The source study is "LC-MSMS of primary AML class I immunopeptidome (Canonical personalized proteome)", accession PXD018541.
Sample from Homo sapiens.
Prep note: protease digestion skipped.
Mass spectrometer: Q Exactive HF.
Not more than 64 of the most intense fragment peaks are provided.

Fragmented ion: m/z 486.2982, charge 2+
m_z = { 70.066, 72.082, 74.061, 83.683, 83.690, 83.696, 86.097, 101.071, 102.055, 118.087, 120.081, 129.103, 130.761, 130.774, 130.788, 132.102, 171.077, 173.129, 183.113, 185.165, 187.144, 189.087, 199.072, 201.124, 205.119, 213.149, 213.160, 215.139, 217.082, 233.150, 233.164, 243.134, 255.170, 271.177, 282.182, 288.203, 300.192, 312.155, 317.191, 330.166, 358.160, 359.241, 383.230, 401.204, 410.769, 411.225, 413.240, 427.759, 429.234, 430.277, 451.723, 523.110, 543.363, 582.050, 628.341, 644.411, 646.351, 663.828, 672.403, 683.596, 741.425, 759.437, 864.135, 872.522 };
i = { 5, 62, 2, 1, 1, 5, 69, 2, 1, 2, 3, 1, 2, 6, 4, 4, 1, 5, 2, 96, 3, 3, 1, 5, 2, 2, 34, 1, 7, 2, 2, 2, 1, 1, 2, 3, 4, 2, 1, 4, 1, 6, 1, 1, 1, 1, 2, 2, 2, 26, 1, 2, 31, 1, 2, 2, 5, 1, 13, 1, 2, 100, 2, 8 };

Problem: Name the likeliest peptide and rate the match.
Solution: VLSELAARL
How sure: very high, 99%

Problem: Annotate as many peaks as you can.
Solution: {"72.082": "immonium V", "86.097": "immonium L/I", "102.055": "immonium E", "132.102": "y1", "173.129": "internal LS-CO", "183.113": "internal LS-H2O", "185.165": "a2", "189.087": "internal SE-CO", "199.072": "internal SE-H2O", "201.124": "internal LS", "213.160": "b2", "215.139": "internal EL-CO", "217.082": "internal SE", "243.134": "internal EL", "271.177": "y2-NH3", "282.182": "b3-H2O", "288.203": "y2", "300.192": "b3", "312.155": "internal LSE-H2O", "330.166": "internal LSE", "359.241": "y3", "401.204": "internal SELA", "411.225": "b4-H2O", "427.759": "y8-H2O 2+", "429.234": "b4", "430.277": "y4", "543.363": "y5", "672.403": "y6", "741.425": "y7-H2O", "759.437": "y7", "872.522": "y8"}

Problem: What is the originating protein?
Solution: Uncharacterized protein CXorf38 (CXorf38, Q8TB03), residues 2 to 10.